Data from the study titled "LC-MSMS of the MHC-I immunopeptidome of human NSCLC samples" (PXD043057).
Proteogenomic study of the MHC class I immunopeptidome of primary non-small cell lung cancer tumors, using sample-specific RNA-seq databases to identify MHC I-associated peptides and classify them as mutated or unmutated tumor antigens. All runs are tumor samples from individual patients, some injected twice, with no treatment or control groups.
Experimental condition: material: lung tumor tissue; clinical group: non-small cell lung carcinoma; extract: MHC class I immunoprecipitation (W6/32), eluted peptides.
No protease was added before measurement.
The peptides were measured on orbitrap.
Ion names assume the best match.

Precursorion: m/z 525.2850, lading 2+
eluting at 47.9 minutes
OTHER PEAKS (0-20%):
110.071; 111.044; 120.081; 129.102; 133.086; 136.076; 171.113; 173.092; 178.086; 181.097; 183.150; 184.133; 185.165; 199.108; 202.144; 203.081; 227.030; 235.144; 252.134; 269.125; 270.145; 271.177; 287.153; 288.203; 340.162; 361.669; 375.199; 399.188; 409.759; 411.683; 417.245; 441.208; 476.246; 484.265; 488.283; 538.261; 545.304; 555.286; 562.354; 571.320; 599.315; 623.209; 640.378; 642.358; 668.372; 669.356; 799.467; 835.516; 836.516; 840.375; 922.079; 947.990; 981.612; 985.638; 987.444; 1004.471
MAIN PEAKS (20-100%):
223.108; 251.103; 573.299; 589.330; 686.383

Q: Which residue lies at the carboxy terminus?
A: The residue is leucine or isoleucine (L/I).

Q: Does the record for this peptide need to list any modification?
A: No modifications to list.

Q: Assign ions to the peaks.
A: y2 = 288.203, y3 = 417.245, y4 = 488.283, y5 = 589.330, y6 = 686.383, y7 = 799.467, b2 = 251.103, y2-NH3 = 271.177, y5-H2O = 571.320, y6-H2O = 668.372, y6-NH3 = 669.356, a2 = 223.108, int PT-CO = 171.113, int TA = 173.092, int PT-H2O = 181.097, int PT = 199.108, int PTA-H2O = 252.134, int PTA = 270.145, int PTAE = 399.188, int PTAER = 555.286, immonium Y = 136.076

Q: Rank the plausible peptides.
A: SYLPTAERL [0.99]

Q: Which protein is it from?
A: Synaptotagmin-12 (SYT12, Q8IV01), residues 292 to 300.